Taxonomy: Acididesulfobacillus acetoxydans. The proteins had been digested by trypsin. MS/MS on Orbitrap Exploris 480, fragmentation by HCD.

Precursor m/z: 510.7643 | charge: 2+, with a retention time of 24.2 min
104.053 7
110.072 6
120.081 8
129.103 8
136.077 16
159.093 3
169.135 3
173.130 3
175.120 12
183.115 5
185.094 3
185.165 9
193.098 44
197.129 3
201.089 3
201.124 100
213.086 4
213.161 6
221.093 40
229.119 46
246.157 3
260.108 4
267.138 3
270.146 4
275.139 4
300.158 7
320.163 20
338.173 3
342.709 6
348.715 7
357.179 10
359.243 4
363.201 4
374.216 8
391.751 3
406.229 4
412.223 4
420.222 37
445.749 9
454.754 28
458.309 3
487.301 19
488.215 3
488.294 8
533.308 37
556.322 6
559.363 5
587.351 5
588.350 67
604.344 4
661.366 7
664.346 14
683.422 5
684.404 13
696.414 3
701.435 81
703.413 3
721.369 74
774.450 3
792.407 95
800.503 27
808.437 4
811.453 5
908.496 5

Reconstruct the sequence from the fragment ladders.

The precursor's neutral mass is 1019.514 Da, given m/z 510.7643 and charge 2+.

y series, read from the C-terminus, beginning at water plus a proton (19.018):
y1 175.120: +156.102 = R
y3 363.201: +188.081 = possibly G + M, or S + T (order not shown)
y4 420.222: +57.021 = G
y5 533.308: +113.086 = L/I
y6 664.346: +131.038 = M
y7 721.369: +57.023 = G
y8 792.407: +71.038 = A
The gap from the last y ion to the whole peptide (MH+) is 228.11, which corresponds to possibly D + L/I, or E + V (order not shown)

The b series goes from the N-terminus, and its starting value is a proton (1.007):
b2 229.119: +228.112 = possibly D + L/I, or E + V, or M + P (order not shown)
b3 300.158: +71.039 = A
b4 357.179: +57.021 = G
b5 488.215: +131.036 = M

Combined: <228.112>AGMLG<188.081>R. These steps give only the mass of each gap. L = Leu or Ile.

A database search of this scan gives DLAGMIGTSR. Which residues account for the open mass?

- DL: calculated 228.111, observed 228.112
- TS: calculated 188.080, observed 188.081
Peptide mass: 1019.507 Da (calculated).

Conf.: 99%
Annotation: 201.12 a2, 792.41 y8, 721.37 y7, 229.12 b2, 533.31 y5, 420.22 y4, 664.35 y6, 175.12 y1, 357.18 b4, 104.05 immonium M, 300.16 b3, 260.11 internal-AGM, 363.20 y3, 488.22 b5
Likely also present: GYVLTLQAR/2 at m/z 510.80, with 221.09 b2, 246.16 y2, 320.16 b3, 374.22 y3, 487.30 y4, 588.35 y5, 701.44 y6, 800.50 y7